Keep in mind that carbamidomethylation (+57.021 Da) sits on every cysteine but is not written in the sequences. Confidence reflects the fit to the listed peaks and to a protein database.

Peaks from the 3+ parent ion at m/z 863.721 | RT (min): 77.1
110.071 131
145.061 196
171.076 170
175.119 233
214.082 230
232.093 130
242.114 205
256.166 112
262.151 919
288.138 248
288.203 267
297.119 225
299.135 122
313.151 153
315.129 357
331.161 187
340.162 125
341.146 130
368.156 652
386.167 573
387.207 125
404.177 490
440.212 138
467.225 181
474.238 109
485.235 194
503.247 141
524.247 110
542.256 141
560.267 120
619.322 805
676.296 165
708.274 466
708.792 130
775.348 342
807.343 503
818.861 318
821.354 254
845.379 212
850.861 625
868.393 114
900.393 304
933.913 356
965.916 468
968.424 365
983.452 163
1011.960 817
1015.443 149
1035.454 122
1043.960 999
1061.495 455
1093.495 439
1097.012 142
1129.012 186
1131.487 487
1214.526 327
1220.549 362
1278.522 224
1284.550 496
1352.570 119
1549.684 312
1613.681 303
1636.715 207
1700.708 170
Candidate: SGSTAVGVMVSPTHM[+15.9949]YFINCGDSR, probability 99%
Formula: C108H169N31O37S3
Monoisotopic mass: 2588.1458 Da
Matched intensity: 73%
Backbone bonds with an ion: 17 of 23
From protein: Protein phosphatase 1B (Ppm1b, P36993)
Position in protein: 130-153
Measured neutral mass: 2588.141 Da
Peak assignments:
110.071 131 imm(H)
145.061 196 b2
171.076 170 ?
175.119 233 y1
214.082 230 b3-H2O
232.093 130 b3
242.114 205 ?
256.166 112 internal VGV
262.151 919 y2
288.138 248 internal GVM
288.203 267 ?
297.119 225 ?
299.135 122 ?
313.151 153 ?
315.129 357 b4-H2O
331.161 187 ?
340.162 125 ?
341.146 130 ?
368.156 652 ?
386.167 573 b5-H2O
387.207 125 internal VGVM
404.177 490 b5
440.212 138 ?
467.225 181 ?
474.238 109 ?
485.235 194 b6-H2O
503.247 141 b6
524.247 110 ?
542.256 141 b7-H2O
560.267 120 b7
619.322 805 ?
676.296 165 ?
708.274 466 y6
708.792 130 ?
775.348 342 y13-CH4SO²⁺
807.343 503 y13²⁺
818.861 318 y14-CH4SO²⁺
821.354 254 y7
845.379 212 ?
850.861 625 y14²⁺
868.393 114 y15-CH4SO²⁺
900.393 304 y15²⁺
933.913 356 y16-CH4SO²⁺
965.916 468 y16²⁺
968.424 365 y8
983.452 163 y17-CH4SO²⁺
1011.960 817 y18-CH4SO²⁺
1015.443 149 y17²⁺
1035.454 122 y18-NH3²⁺
1043.960 999 y18²⁺
1061.495 455 y19-CH4SO²⁺
1093.495 439 y19²⁺
1097.012 142 y20-CH4SO²⁺
1129.012 186 y20²⁺
1131.487 487 y9
1214.526 327 y10-CH4SO
1220.549 362 ?
1278.522 224 y10
1284.550 496 ?
1352.570 119 ?
1549.684 312 y13-CH4SO
1613.681 303 y13
1636.715 207 y14-CH4SO
1700.708 170 y14

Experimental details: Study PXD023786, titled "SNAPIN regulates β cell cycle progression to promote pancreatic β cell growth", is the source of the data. Sampled organism(s): Mus musculus. Recorded for this sample: strain: Min6; material: pancreatic beta cell line cells; treatment: anti-Flag pull-down; extract: Flag immunoprecipitation eluate. For digestion, trypsin was used. Instrument and fragmentation method: Orbitrap Fusion Lumos, HCD.